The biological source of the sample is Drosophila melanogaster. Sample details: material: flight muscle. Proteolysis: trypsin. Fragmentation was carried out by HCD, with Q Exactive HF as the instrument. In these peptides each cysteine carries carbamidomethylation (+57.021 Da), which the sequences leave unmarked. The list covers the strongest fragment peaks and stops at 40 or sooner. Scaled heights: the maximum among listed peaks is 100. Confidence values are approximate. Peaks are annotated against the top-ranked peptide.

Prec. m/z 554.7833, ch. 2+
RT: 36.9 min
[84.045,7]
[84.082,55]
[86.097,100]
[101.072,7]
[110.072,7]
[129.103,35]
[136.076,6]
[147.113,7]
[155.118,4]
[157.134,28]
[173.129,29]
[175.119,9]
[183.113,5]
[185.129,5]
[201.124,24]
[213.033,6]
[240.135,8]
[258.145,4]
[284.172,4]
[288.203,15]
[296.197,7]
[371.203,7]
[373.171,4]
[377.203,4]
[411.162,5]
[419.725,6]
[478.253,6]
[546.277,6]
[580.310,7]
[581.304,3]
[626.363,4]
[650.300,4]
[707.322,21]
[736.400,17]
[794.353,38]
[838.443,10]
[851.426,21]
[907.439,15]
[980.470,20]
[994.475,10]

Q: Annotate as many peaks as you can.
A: immonium E-H2O (84.045) | immonium K-NH3 (84.082) | immonium L/I (86.097) | immonium Y (136.076) | y1 (175.119) | b2-H2O (240.135) | b2 (258.145) | y2 (288.203) | b3 (373.171) | precursor-NH3^2 (546.277) | y4 (580.310) | y6 (736.400) | y7 (851.426) | y8 (980.470)

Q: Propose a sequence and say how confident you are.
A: KEDGVYELR 95%
Looks chimeric with: LSLSGGDTTEK/2 at m/z 554.28, with y1 (147.113) | b2 (201.124) | y3 (377.203) | y4 (478.253) | y6 (650.300) | y7 (707.322) | y8 (794.353) | y9 (907.439) | y10 (994.475)